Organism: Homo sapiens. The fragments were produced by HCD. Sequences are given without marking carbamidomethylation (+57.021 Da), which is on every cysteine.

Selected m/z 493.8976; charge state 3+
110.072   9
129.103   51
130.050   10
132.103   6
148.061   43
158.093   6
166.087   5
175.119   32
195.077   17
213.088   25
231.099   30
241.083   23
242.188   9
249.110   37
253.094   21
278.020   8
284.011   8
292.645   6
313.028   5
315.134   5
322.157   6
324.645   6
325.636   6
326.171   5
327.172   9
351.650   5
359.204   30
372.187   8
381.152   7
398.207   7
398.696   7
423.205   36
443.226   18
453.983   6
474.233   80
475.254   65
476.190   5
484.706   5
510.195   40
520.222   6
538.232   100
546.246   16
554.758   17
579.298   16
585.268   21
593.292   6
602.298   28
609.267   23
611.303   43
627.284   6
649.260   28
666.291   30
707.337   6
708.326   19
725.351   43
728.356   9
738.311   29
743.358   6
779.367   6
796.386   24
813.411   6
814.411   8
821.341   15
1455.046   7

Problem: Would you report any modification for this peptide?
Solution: Yes. Mods: oxidation on M11.

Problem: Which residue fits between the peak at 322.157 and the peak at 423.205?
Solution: Between the peaks lies a gap of 101.048, matching threonine (T), for which the residue mass is 101.048.

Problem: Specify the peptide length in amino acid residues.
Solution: Residues: 12.

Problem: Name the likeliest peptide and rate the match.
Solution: EEIKENAQDTM[+15.9949]R
Confidence: near certain, 99%

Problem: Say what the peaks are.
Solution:
mz,ion
158.093,y1-NH3
175.119,y1
231.099,a2
241.083,b2-H2O
242.188,int. IK
315.134,int. ENA
322.157,y2
324.645,y5-H2O²⁺
359.204,y3-CH4SO
372.187,b6²⁺
398.696,b7-H2O²⁺
423.205,y3
443.226,int. KENA
474.233,y4-CH4SO
520.222,y4-H2O
538.232,y4
546.246,y9-NH3²⁺
554.758,y9²⁺
602.298,y10-H2O²⁺
611.303,y10²⁺
649.260,y5-NH3
666.291,y5
725.351,b6-H2O
743.358,b6
796.386,b7-H2O

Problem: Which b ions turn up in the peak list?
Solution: b6.